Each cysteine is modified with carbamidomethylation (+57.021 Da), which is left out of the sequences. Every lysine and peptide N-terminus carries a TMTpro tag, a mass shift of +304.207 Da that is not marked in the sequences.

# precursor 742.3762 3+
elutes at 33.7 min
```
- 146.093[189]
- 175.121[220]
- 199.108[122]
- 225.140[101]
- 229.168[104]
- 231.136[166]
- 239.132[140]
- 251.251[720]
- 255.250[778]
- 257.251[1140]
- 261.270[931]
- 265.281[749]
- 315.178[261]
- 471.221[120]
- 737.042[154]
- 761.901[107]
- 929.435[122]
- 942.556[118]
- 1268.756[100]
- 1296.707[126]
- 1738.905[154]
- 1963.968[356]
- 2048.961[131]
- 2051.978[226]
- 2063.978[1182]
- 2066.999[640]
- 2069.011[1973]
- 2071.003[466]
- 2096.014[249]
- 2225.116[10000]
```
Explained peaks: [(175.121, "y(1)"), (929.435, "y(8)"), (942.556, "b(5)"), (1296.707, "b(8)"), (761.901, "b(10)^2"), (1963.968, "b(14)"), (471.221, "y(4)-NH3")]
Best hit: QQQPRPEQPESQPESR
Estimated confidence: 0.90
Modified residues: only the fixed ones; Formula: C86[13C]7H150N28[15N]2O33; Monoisotopic mass: 2224.1157 Da; Precursor mass error: -4.0 ppm; Intensity explained: 5%; Backbone bonds with an ion: 5 of 15; Observed mass: 2224.107 Da

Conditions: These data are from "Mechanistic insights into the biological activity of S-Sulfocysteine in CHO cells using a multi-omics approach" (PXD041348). Organism: Cricetulus griseus. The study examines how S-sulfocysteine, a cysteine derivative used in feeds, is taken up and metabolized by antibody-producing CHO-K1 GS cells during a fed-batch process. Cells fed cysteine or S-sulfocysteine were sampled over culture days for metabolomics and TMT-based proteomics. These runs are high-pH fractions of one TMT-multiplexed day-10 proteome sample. Sample conditions: run type: fraction series; strain: CHO-K1 GS; material: cells; extract: tryptic peptides, high pH reversed-phase fraction; fraction: fraction 1. Cleavage enzyme: trypsin. Instrument used: timsTOF Pro.